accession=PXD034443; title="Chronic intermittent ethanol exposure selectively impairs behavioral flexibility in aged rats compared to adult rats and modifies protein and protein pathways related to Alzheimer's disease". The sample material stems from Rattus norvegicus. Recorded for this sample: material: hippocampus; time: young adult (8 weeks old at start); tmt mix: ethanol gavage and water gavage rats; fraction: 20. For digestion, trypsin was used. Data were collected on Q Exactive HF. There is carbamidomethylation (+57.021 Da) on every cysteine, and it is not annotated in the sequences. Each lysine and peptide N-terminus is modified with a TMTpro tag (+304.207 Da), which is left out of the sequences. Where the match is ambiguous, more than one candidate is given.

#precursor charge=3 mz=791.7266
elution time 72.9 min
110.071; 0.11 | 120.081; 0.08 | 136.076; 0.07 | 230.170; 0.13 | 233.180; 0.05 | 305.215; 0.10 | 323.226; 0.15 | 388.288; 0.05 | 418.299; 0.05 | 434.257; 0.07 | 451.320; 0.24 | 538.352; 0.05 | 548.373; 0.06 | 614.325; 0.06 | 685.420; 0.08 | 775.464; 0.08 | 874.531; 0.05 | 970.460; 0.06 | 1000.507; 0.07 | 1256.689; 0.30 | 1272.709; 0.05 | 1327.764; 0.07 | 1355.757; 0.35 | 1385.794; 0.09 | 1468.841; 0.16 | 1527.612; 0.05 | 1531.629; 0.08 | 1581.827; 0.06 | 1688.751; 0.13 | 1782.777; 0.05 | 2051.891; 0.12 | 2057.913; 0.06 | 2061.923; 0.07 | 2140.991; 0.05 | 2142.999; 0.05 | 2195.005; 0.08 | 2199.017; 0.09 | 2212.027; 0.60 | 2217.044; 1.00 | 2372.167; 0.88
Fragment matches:
451.320 y1 +K
538.352 y2 +S
685.420 y3 +F
970.460 y14++
434.257 b1 +E
1688.751 b12
120.081 F immonium
305.215 cleaved tag
Peptide call: EFGATECINPQDFSK and a sodium ion in place of a proton (+21.982 Da), position not fixed by the fragments
Confidence: 40%